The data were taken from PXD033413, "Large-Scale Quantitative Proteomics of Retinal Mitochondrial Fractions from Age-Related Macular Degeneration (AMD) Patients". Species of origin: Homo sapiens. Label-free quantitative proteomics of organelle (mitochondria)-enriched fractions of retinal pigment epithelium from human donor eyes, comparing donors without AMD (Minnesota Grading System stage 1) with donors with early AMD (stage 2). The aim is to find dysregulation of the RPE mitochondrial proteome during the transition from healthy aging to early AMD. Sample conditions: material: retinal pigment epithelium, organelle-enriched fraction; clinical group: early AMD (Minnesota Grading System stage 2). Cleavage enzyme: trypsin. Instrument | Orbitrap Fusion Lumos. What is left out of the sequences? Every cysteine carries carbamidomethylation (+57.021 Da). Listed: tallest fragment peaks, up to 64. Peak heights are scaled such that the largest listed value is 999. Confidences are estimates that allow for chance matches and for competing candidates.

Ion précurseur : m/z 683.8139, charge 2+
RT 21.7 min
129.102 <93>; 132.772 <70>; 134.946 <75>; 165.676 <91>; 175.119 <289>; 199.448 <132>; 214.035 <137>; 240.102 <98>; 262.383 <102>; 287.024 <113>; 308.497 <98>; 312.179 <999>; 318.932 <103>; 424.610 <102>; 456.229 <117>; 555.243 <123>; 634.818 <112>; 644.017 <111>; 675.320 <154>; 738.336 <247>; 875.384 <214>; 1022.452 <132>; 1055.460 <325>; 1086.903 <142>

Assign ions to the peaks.
175.119 y1, 312.179 y2, 555.243 y9++, 738.336 y6, 875.384 y7, 1022.452 y8, 1055.460 b10

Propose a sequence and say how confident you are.
GTVSFHSHSDHR
Probability: 99%
Next best: none